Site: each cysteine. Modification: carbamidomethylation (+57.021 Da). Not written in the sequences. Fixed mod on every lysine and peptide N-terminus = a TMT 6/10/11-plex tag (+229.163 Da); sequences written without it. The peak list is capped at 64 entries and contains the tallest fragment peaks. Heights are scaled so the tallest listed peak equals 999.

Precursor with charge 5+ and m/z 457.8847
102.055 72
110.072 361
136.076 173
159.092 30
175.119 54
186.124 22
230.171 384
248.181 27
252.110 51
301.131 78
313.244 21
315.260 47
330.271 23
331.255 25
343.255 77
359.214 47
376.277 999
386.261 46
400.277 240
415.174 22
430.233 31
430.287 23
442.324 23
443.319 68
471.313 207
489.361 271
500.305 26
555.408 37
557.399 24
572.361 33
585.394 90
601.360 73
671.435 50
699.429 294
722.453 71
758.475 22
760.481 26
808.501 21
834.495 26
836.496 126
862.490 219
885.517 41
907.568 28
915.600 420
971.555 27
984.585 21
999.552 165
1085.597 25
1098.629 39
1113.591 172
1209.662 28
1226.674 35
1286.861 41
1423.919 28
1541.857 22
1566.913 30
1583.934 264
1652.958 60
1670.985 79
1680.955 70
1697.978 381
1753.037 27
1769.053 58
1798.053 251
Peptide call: IGAEVYHNLKNVIK, probability 99%
Calculated mass: 2284.3876 Da
Precursor error: -0.2 ppm
Share of listed intensity explained: 77%
Bond coverage: 12 of 13
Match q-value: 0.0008
Protein match: Alpha-enolase (ENO1, P06733)
Protein's organism: Homo sapiens
Residues whose order the peaks leave open: E4-V5
What each peak is:
  376.277 y1
  489.361 y2
  1286.861 y7
  1423.919 y8
  343.255 b1
  400.277 b2
  471.313 b3
  699.429 b5
  862.490 b6
  999.552 b7
  1113.591 b8
  1226.674 b9
  1583.934 b10
  1697.978 b11
  1798.053 y11-NH3
  1566.913 b10-NH3
  1680.955 b11-NH3
  315.260 a1
  443.319 a3
  671.435 a5
  834.495 a6
  971.555 a7
  1085.597 a8
  252.110 internal-HN
  301.131 internal-YH
  415.174 internal-YHN
  585.394 internal-NLK
  722.453 internal-HNLK
  102.055 imm(E)
  110.072 imm(H)
  136.076 imm(Y)
  230.171 tag ion

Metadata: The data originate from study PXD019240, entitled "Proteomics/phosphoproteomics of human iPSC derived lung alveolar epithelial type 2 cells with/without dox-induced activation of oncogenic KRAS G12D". This sample is of Homo sapiens origin. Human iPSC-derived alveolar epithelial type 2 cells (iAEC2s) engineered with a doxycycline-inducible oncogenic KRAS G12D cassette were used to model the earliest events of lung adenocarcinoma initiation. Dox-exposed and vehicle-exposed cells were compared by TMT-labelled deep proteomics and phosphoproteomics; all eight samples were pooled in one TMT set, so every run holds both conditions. Conditions of this sample: strain: iPSC line with NKX2-1 GFP and SFTPC tdTomato reporters; material: iPSC-derived alveolar epithelial type 2 cells; genotype: doxycycline-inducible KRAS G12D in AAVS1; extract: whole proteome; tmt mix: doxycycline vs vehicle. Cleaved with trypsin. Instrument | Q Exactive HF-X. The software merged each recognised isotope cluster into one peak at charge 1.